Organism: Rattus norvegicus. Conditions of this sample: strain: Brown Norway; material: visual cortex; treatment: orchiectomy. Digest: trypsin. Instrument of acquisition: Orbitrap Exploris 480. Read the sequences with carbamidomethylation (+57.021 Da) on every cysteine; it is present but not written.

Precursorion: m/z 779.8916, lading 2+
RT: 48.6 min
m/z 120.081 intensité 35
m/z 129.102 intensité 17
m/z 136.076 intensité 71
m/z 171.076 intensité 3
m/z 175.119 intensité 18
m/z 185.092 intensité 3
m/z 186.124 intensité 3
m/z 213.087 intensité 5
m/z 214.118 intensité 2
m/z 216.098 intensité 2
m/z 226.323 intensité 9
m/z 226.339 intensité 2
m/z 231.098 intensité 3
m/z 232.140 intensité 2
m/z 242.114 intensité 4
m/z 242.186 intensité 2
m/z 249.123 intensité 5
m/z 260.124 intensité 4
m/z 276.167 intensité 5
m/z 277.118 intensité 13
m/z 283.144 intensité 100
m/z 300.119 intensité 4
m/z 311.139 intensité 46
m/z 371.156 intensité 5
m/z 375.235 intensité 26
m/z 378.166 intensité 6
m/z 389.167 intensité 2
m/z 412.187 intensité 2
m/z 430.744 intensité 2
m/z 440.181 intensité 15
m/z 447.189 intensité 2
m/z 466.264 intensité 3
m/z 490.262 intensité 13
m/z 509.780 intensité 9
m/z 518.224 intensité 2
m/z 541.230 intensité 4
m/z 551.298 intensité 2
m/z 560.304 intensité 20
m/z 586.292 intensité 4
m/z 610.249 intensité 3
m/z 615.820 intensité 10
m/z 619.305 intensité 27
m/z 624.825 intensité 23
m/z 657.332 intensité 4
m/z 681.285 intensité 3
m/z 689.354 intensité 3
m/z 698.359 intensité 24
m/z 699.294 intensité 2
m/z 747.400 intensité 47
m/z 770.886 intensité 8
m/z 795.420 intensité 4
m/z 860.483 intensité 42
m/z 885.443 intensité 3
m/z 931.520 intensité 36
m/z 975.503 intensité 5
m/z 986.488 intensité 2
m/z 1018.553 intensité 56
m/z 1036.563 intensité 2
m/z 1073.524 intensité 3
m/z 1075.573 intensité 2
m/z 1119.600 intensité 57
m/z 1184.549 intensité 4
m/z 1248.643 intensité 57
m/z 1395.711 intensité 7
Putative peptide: YFETSALKEDVTR
Confidence: 0.99
Other contenders: none
Elemental formula: C69H107N17O24
Monoisotopic mass: 1557.7675 Da
Mass error: +0.7 ppm
Backbone bonds with an ion: 12 of 12
Protein: Microtubule-associated protein 2 (Map2, P15146)
Location: 572-584
Taxon: Rattus norvegicus
Neutral mass: 1557.769 Da
Assignments: 120.08: F immonium, 136.08: Y immonium, 175.12: y1, 213.09: internal-ET-H2O, 231.10: internal-ET, 242.11: internal-TSA-H2O, 242.19: internal-LK, 249.12: internal-FE-CO, 260.12: internal-TSA, 276.17: y2, 277.12: internal-FE, 283.14: a2, 311.14: b2, 375.24: y3, 378.17: internal-FET, 389.17: internal-ETSA, 412.19: a3, 430.74: y7++, 440.18: b3, 466.26: y8++, 490.26: y4, 509.78: y9++, 541.23: b4, 551.30: y10-H2O++, 560.30: y10++, 610.25: b5-H2O, 615.82: y11-H2O++, 619.31: y5, 624.83: y11++, 681.29: b6-H2O, 689.35: y12-H2O++, 698.36: y12++, 699.29: b6, 747.40: y6, 770.89: prec-H2O++, 860.48: y7, 931.52: y8, 1018.55: y9, 1119.60: y10, 1184.55: b10, 1248.64: y11, 1395.71: y12